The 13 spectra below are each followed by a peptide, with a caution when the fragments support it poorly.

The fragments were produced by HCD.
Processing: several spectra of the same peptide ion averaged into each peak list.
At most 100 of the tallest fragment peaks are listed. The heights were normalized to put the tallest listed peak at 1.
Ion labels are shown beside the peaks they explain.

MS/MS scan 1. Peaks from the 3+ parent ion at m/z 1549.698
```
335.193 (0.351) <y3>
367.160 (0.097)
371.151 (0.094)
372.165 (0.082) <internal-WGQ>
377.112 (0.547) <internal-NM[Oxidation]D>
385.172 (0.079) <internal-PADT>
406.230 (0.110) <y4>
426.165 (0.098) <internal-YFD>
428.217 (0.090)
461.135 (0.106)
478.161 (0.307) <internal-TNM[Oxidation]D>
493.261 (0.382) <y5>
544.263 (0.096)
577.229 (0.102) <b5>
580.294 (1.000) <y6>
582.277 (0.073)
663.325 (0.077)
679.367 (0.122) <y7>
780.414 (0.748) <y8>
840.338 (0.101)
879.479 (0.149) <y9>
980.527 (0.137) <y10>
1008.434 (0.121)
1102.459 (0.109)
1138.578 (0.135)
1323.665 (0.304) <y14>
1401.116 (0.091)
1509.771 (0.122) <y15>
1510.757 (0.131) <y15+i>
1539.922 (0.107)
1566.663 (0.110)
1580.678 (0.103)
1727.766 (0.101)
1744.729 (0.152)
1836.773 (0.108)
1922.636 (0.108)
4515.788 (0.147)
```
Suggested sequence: VTNM[Oxidation]DPADTATYYC[Carbamidomethyl]ARDMIFNFYFDVWGQGTTVTVSSASTK
Assignment confidence: 0.80
Next best: VTNMDPADTATYYC[Carbamidomethyl]ARDM[Oxidation]IFNFYFDVWGQGTTVTVSSASTK (prob. 0.05)

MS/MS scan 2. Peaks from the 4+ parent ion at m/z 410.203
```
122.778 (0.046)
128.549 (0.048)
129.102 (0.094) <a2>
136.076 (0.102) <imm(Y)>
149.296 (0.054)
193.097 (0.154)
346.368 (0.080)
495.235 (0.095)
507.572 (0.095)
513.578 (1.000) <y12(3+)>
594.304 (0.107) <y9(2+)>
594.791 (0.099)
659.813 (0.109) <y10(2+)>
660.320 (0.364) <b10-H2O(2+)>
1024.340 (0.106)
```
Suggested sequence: VGYMHW[Oxidation]YQQKPGK
Assignment confidence: 0.35
Next best: VGYM[Oxidation]HWYQQKPGK (prob. 0.25); VGYMH[Oxidation]WYQQKPGK (prob. 0.20); VGYMHWYQQKP[Oxidation]GK (prob. 0.10)

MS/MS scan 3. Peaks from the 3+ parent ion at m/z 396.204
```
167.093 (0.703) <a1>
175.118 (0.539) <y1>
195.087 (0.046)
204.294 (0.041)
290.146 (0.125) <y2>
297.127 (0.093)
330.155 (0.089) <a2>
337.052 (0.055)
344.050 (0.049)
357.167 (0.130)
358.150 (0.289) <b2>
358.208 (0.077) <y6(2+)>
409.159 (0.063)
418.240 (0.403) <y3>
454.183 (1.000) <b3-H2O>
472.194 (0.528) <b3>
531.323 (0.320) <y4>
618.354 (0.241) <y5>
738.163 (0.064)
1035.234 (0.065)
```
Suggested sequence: H[Carbamidomethyl]YNPSLKDR
Assignment confidence: 0.85
Next best: [Carbamidomethyl]-HYNPSLKDR (prob. 0.10)
Cleavages seen: 7 of 8
Stretches of unproven order: H1-Y2

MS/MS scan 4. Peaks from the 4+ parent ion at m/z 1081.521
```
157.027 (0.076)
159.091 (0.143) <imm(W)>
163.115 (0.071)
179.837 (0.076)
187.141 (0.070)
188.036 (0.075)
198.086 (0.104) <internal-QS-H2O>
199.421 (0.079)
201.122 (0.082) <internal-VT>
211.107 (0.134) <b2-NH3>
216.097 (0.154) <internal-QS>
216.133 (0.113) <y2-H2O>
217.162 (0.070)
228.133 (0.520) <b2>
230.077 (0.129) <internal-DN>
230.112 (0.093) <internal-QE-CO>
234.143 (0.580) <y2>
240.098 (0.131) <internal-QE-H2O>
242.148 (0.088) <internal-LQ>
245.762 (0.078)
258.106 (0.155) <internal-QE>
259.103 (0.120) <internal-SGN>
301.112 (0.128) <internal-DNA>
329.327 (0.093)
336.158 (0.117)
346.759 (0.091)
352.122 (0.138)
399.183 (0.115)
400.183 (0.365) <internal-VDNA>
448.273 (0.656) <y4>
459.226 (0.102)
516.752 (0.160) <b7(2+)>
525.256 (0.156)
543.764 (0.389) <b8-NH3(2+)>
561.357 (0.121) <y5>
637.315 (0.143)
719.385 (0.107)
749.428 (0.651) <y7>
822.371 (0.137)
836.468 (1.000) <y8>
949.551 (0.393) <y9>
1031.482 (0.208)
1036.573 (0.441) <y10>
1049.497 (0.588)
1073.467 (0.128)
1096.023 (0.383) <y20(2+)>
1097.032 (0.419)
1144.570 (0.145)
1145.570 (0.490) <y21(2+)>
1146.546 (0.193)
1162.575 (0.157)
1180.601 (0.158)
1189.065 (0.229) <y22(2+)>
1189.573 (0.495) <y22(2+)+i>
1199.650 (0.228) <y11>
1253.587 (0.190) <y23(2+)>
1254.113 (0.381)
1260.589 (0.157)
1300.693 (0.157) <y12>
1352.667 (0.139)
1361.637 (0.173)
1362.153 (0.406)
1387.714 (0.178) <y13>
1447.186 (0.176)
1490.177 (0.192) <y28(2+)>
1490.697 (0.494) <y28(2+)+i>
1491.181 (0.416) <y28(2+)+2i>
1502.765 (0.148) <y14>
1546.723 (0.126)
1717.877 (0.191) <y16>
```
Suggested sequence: VQWK[Hex]VDNALQSGNSQESVTEQDSKDSTYSLSSTLTLSK
Assignment confidence: 0.99
Next best: none
Cleavages seen: 19 of 37
Stretches of unproven order: V1-Q2, W3-N7, A8-Q10, S11-Q15, T19-D22, S23-K24, S32-T33, T35-L36, S37-K38

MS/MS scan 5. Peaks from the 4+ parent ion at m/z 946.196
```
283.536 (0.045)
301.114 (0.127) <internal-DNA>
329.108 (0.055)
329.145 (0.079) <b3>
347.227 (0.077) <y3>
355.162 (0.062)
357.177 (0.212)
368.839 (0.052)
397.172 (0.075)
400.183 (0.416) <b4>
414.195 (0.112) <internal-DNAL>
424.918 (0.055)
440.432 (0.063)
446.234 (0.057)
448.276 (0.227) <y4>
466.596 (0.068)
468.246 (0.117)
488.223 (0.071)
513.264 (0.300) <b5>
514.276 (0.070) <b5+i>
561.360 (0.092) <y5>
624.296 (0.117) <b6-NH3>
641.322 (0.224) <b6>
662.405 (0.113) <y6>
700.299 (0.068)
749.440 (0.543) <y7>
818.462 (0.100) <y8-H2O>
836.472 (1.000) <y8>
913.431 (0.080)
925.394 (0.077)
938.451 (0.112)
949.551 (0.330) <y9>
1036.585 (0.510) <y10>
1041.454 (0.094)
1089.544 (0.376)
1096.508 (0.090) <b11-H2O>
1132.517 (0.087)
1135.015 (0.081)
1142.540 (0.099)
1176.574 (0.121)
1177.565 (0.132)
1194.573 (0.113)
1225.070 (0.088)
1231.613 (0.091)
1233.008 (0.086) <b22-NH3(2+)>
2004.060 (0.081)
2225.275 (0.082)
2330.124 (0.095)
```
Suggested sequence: VDNALQSGNSQESVTEQDSK[Hex]DSTYSLSSTLTLSK
Assignment confidence: 0.90
Next best: none
Cleavages seen: 12 of 33
Stretches of unproven order: V1-N3, S7-Y24, L32-K34

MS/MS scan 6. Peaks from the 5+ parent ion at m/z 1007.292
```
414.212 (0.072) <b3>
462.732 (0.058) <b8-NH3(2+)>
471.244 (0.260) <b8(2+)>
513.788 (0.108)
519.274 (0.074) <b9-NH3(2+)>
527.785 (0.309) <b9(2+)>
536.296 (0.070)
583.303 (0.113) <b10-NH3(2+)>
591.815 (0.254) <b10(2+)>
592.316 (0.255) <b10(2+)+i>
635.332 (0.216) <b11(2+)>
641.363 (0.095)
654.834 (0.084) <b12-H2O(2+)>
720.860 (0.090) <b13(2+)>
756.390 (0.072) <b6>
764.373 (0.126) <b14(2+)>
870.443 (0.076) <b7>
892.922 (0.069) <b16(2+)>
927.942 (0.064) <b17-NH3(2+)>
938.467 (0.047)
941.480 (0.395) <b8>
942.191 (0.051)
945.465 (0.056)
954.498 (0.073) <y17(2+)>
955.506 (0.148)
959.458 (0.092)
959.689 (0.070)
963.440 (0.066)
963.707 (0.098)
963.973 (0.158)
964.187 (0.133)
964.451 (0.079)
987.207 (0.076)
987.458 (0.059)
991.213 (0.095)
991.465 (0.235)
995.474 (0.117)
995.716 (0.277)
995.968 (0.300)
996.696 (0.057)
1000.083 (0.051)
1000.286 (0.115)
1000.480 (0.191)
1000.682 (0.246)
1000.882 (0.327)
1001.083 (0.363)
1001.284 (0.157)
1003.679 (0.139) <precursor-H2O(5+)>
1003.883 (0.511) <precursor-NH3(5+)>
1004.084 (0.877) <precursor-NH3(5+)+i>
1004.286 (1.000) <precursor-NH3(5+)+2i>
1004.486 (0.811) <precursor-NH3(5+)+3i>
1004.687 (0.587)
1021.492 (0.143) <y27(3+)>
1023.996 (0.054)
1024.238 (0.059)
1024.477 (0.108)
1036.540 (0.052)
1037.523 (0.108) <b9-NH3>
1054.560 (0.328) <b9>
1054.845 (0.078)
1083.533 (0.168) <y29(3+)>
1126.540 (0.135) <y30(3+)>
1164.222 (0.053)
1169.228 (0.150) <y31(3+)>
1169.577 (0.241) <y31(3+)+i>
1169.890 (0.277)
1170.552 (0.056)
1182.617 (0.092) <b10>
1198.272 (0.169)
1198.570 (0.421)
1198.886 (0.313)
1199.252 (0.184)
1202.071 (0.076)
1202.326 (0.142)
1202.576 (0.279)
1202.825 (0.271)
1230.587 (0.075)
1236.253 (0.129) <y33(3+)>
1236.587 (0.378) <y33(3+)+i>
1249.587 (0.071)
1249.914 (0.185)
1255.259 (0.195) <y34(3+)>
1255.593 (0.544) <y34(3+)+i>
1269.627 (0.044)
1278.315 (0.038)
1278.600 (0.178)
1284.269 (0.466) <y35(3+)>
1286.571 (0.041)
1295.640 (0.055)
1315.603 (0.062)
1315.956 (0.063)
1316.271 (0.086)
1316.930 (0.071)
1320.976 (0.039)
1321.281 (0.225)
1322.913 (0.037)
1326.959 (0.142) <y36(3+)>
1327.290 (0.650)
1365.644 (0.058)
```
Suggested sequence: VQWKVDNALQSGNSQESVTEQDSKDSTYSLSSTLTLSKADYEKHK
Assignment confidence: 0.90
Next best: none
Cleavages seen: 14 of 44
Stretches of unproven order: V1-W3, K4-D6, S17-V18, T19-Y28, S29-K45

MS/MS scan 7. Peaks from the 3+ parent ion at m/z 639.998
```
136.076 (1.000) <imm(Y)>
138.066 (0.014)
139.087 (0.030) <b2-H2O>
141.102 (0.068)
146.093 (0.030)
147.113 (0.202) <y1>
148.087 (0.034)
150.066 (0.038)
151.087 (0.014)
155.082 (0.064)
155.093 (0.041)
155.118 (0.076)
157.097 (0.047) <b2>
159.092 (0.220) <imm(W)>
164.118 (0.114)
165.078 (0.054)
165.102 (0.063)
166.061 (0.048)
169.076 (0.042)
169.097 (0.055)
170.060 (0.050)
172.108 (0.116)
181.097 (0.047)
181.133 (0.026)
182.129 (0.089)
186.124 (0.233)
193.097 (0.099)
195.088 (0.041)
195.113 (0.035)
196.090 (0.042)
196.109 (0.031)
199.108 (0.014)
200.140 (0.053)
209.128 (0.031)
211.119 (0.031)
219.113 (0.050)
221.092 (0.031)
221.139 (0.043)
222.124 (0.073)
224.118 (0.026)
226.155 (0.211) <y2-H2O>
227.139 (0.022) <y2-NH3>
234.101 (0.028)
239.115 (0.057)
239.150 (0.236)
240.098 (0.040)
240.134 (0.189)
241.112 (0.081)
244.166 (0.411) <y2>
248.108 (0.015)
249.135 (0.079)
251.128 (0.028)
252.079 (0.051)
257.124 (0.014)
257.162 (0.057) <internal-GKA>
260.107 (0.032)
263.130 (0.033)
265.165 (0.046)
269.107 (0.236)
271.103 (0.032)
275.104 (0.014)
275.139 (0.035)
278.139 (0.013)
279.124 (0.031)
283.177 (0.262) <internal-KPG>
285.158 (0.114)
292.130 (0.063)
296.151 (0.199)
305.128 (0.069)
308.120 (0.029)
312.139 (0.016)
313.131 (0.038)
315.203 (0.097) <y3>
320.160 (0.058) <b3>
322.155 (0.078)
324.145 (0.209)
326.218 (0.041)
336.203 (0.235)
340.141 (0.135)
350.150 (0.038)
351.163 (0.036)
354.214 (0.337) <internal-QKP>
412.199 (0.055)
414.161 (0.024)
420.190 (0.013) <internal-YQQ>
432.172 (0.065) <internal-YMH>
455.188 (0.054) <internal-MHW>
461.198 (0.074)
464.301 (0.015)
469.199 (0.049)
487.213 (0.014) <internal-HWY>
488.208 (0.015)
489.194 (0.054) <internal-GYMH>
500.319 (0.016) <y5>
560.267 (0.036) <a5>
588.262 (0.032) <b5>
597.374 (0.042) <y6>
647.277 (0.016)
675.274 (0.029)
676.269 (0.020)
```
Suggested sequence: VGYMHWYQQKPGKAPK
Assignment confidence: 0.99
Next best: none
Cleavages seen: 8 of 15
Stretches of unproven order: V1-G2, M4-H5, W6-K10, G12-K13

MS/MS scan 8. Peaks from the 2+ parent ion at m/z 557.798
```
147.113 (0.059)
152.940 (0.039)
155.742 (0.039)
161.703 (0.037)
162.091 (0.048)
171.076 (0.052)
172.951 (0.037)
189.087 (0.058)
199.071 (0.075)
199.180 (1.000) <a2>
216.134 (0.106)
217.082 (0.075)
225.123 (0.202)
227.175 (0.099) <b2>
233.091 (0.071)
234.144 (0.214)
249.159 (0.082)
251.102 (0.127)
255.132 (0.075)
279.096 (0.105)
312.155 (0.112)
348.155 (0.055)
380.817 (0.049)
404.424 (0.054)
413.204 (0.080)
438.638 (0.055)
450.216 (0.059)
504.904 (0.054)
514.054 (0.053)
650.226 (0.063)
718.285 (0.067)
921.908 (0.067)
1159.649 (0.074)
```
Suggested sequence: LLIYDTSK[Hex]
Assignment confidence: 0.60
Next best: none

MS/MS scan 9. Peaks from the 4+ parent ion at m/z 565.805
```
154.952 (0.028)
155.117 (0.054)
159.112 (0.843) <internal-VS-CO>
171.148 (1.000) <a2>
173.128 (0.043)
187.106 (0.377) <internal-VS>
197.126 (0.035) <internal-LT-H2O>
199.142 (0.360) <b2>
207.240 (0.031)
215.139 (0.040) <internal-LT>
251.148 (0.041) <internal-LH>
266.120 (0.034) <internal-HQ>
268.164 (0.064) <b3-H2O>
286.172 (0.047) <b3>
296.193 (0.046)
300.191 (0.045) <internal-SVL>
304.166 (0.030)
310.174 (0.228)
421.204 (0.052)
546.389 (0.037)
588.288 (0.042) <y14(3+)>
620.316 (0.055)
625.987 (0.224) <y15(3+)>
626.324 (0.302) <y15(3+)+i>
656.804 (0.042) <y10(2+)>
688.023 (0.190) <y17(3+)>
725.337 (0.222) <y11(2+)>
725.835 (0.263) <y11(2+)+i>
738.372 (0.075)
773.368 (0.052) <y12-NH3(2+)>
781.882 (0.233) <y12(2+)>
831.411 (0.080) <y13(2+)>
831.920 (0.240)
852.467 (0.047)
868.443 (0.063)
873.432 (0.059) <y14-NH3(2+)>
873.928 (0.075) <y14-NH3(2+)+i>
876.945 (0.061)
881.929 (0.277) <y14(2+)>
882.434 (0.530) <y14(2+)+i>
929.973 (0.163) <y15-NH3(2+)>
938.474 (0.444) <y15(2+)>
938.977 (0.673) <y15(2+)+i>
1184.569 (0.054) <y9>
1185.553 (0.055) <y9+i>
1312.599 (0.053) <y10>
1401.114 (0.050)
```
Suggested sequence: VVSVLTVLHQDWLNGK[Oxidation]EYK[Oxidation]
Assignment confidence: 0.99
Next best: none
Cleavages seen: 9 of 18
Stretches of unproven order: D11-K19

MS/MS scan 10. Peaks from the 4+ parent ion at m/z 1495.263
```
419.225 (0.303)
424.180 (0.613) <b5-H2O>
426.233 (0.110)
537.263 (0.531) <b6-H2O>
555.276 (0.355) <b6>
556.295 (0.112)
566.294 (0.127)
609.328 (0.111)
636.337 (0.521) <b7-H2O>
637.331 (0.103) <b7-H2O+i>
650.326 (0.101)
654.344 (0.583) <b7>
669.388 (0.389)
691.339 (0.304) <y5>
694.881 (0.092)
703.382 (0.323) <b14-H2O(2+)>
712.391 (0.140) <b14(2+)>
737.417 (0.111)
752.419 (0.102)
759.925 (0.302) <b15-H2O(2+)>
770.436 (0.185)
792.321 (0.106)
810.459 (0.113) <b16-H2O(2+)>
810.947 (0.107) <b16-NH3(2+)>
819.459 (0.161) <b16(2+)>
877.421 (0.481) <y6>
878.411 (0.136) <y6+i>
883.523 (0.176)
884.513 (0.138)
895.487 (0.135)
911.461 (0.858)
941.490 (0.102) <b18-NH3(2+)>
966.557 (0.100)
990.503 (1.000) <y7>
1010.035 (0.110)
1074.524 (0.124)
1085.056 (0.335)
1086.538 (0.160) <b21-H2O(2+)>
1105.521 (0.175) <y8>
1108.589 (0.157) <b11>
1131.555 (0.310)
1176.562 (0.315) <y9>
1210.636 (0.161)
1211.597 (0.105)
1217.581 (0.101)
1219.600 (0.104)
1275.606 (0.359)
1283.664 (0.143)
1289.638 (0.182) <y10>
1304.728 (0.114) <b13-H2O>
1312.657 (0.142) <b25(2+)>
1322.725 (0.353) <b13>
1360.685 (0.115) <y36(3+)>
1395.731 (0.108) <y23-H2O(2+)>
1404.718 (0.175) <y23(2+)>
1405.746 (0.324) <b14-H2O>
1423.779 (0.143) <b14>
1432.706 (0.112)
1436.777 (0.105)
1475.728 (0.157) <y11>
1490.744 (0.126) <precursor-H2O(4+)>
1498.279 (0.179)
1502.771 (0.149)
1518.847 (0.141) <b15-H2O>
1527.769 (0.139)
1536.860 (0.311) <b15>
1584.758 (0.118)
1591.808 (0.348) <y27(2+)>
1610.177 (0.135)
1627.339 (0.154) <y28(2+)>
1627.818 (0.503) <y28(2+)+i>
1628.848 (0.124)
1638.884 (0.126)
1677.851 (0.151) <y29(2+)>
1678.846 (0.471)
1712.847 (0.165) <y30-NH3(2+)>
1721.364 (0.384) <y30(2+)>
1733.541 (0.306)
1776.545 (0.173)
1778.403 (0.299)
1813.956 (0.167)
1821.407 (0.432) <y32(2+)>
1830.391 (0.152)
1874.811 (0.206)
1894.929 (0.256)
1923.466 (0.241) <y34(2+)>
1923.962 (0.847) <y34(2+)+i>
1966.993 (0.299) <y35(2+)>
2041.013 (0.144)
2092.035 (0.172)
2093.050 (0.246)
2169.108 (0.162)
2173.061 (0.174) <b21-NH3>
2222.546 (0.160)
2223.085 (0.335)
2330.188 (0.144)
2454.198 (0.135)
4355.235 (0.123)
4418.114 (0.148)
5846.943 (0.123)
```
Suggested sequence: ESGPALVKPTQTLTLTC[Carbamidomethyl]TFSGFSLSTAGMSVGWIRQPPGKALEWLADIWWDDKK
Assignment confidence: 0.90
Next best: none
Cleavages seen: 23 of 53
Stretches of unproven order: E1-L6, K8-Q11, T12-L13, C17-T18, G21-F22, S23-L24, G28-V31, G32-E43, W50-K54

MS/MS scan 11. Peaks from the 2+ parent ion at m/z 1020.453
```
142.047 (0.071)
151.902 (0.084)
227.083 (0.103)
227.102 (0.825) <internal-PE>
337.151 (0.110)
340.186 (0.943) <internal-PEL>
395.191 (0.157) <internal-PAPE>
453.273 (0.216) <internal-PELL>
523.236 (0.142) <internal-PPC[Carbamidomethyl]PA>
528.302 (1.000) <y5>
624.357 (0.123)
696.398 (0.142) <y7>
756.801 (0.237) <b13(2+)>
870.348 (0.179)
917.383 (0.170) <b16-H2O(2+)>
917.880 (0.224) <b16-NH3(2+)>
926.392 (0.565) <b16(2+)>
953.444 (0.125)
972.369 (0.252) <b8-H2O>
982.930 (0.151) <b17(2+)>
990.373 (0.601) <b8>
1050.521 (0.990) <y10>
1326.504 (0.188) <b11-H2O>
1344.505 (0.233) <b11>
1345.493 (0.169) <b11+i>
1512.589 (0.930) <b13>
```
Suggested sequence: SC[Carbamidomethyl]DKTHTC[Carbamidomethyl]PPC[Carbamidomethyl]PAPELLG
Assignment confidence: 0.90
Next best: none
Cleavages seen: 5 of 17
Stretches of unproven order: S1-C8, P9-C11, P12-A13, P14-L16

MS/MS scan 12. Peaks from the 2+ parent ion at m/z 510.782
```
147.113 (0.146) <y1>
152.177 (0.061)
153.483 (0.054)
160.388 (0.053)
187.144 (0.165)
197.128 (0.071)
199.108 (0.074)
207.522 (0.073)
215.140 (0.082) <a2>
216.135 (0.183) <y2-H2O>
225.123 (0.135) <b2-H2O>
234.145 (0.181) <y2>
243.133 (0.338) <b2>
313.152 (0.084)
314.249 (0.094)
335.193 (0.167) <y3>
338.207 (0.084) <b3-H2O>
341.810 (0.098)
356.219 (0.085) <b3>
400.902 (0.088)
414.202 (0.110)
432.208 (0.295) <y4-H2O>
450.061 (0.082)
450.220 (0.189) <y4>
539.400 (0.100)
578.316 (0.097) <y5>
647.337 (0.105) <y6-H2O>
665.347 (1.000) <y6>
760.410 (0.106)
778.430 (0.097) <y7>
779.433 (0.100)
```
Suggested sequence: LT[Formyl]ISKDTSK
Assignment confidence: 0.80
Next best: [Formyl]-LTISKDTSK (prob. 0.15)

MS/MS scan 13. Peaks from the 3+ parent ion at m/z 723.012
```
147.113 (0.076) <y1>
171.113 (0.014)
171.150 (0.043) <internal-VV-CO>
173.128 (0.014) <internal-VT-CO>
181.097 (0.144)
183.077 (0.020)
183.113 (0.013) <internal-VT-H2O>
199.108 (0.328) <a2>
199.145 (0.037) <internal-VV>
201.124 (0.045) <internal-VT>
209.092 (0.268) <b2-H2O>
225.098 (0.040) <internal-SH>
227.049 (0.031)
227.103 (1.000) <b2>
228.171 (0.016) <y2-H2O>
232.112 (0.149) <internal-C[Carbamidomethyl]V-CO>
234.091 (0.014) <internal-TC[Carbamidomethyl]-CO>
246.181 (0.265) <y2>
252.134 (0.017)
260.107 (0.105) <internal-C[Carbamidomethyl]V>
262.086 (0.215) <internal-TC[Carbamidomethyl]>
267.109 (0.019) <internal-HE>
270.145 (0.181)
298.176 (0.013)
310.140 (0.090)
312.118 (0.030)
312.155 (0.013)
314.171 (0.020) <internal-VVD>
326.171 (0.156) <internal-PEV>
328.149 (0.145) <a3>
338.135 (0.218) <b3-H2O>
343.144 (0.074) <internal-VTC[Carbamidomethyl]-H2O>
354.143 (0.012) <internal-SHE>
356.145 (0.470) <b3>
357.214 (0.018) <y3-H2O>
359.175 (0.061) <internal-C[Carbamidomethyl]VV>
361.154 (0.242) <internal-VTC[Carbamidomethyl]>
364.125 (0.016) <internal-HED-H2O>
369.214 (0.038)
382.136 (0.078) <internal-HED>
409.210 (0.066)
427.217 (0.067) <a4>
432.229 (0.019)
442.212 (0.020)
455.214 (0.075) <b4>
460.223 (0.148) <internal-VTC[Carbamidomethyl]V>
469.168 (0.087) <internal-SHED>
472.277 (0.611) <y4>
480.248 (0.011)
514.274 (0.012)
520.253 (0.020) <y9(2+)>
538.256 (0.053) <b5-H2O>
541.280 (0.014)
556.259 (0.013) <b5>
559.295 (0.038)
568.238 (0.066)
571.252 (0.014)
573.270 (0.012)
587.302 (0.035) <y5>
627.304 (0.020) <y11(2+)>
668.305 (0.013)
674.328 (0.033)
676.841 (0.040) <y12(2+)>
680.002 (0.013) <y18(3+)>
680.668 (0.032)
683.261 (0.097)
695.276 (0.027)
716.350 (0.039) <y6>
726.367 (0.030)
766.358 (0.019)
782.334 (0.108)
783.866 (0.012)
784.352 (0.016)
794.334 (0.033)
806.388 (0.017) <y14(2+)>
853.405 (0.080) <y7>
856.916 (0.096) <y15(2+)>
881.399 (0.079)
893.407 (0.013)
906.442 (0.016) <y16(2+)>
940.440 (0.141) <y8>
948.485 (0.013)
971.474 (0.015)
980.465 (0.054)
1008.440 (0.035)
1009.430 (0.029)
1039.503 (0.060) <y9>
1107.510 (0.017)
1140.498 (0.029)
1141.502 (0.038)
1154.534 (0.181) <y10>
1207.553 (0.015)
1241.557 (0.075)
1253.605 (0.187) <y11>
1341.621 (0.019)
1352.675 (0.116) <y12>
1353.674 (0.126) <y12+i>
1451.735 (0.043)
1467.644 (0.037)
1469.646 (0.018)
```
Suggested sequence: T[Formyl]PEVTC[Carbamidomethyl]VVVDVSHEDPEVK
Assignment confidence: 0.90
Next best: none
Cleavages seen: 16 of 18
Stretches of unproven order: C6-V7, P16-E17